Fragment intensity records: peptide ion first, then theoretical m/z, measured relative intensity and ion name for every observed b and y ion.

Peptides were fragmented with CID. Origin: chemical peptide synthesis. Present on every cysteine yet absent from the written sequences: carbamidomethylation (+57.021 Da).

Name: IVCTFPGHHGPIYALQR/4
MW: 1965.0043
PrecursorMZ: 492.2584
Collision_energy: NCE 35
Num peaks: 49
152.09 1 y2(2+)
175.12 4 y1
208.63 3 y3(2+)
213.16 22 b2
244.15 8 y4(2+)
303.18 34 y2
325.68 24 y5(2+)
350.50 1 b9(3+)
352.20 1 y9(3+)
369.51 1 b10(3+)
373.19 6 b3
382.23 2 y6(2+)
397.88 1 y10(3+)
401.86 2 b11(3+)
416.26 63 y3
430.75 31 y7(2+)
439.56 42 b12(3+)
449.24 30 y12(3+)
456.72 4 b8(2+)
459.26 5 y8(2+)
474.24 20 b4
487.30 45 y4
525.25 1 b9(2+)
527.79 3 y9(2+)
531.95 18 y14(3+)
553.76 9 b10(2+)
555.29 5 b15(3+)
596.32 10 y10(2+)
597.97 5 b16(3+)
602.29 4 b11(2+)
618.31 30 y16(3+)
621.31 7 b5
624.83 6 y11(2+)
650.36 25 y5
658.83 100 b12(2+)
673.36 22 y12(2+)
718.36 1 b6
740.36 56 b13(2+)
746.89 3 y13(2+)
763.45 1 y6
775.88 49 b14(2+)
797.42 1 y14(2+)
860.50 1 y7
877.43 1 y15(2+)
896.45 1 b16(2+)
912.44 1 b8
917.52 1 y8
1049.50 1 b9
1106.52 1 b10

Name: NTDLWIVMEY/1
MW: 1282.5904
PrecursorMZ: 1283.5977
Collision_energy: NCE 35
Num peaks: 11
442.16 1 y3
444.21 3 b4
630.29 7 b5
654.32 3 y5
743.37 27 b6
840.40 7 y6
842.44 44 b7
953.48 2 y7
973.48 34 b8
1102.52 100 b9
1169.55 1 y9

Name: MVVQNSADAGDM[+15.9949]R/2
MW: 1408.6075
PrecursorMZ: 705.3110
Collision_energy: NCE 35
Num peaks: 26
231.12 13 b2
322.15 12 y2
330.18 16 b3
340.64 2 y6(2+)
376.16 1 y7(2+)
437.18 17 y3
458.24 16 b4
494.20 64 y4
540.72 29 y10(2+)
565.24 55 y5
572.29 24 b5
590.26 100 y11(2+)
659.32 29 b6
680.27 55 y6
730.36 11 b7
751.30 46 y7
838.34 50 y8
845.38 36 b8
916.42 19 b9
952.38 83 y9
973.44 9 b10
1080.44 40 y10
1088.47 13 b11
1179.51 20 y11
1235.50 8 b12
1278.57 1 y12

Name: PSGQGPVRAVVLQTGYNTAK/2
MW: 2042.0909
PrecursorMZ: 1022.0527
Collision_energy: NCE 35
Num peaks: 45
319.20 4 y3
370.17 4 b4
427.19 3 b5
433.24 15 y4
475.26 2 b10(2+)
524.80 4 b11(2+)
581.34 3 b12(2+)
596.30 12 y5
597.33 3 y11(2+)
623.31 2 b7
645.37 6 b13(2+)
653.33 30 y6
695.89 3 b14(2+)
710.90 4 y13(2+)
724.40 5 b15(2+)
754.37 61 y7
760.43 7 y14(2+)
779.42 21 b8
805.94 8 b16(2+)
837.47 19 y16(2+)
850.45 21 b9
862.96 9 b17(2+)
882.43 26 y8
901.50 9 y17(2+)
913.48 13 b18(2+)
930.01 24 y18(2+)
949.52 98 b10
973.53 19 y19(2+)
995.52 80 y9
1048.59 100 b11
1094.58 34 y10
1161.67 86 b12
1193.65 4 y11
1264.69 10 y12
1289.73 74 b13
1390.78 17 b14
1420.79 7 y13
1447.80 15 b15
1610.86 37 b16
1616.91 3 y15
1673.93 2 y16
1724.91 21 b17
1801.99 1 y17
1825.96 2 b18
1896.99 4 b19

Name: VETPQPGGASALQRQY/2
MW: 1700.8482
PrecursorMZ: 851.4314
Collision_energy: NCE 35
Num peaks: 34
310.14 1 y2
330.17 2 b3
427.22 1 b4
466.24 8 y3
497.26 1 y9(2+)
555.28 9 b5
574.30 9 y11(2+)
594.30 8 y4
638.33 2 y12(2+)
652.33 1 b6
686.85 100 y13(2+)
696.87 1 b14(2+)
707.38 5 y5
709.35 1 b7
737.38 84 y14(2+)
760.89 20 b15(2+)
766.37 1 b8
778.42 4 y6
801.90 2 y15(2+)
837.41 3 b9
865.45 8 y7
924.44 2 b10
936.49 3 y8
993.51 4 y9
995.48 3 b11
1050.53 2 y10
1108.56 4 b12
1147.59 64 y11
1236.62 5 b13
1275.64 2 y12
1372.70 5 y13
1392.72 3 b14
1473.74 1 y14
1602.79 1 y15

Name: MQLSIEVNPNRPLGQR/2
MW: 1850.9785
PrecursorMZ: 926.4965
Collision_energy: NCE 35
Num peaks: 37
260.11 2 b2
303.18 4 y2
360.20 7 y3
373.19 13 b3
469.27 5 y8(2+)
473.28 11 y4
526.29 13 y9(2+)
570.34 83 y5
573.31 6 b5
575.83 100 y10(2+)
640.35 11 y11(2+)
690.36 6 b12(2+)
696.89 21 y12(2+)
702.35 12 b6
726.44 31 y6
740.40 27 y13(2+)
775.41 9 b14(2+)
796.95 38 y14(2+)
801.42 17 b7
839.44 13 b15(2+)
840.48 17 y7
860.98 31 y15(2+)
915.46 29 b8
937.53 19 y8
1012.51 5 b9
1051.58 18 y9
1126.56 11 b10
1150.64 13 y10
1279.69 14 y11
1282.66 64 b11
1379.71 2 b12
1392.77 2 y12
1479.80 4 y13
1492.79 13 b13
1549.82 11 b14
1592.89 1 y14
1677.87 50 b15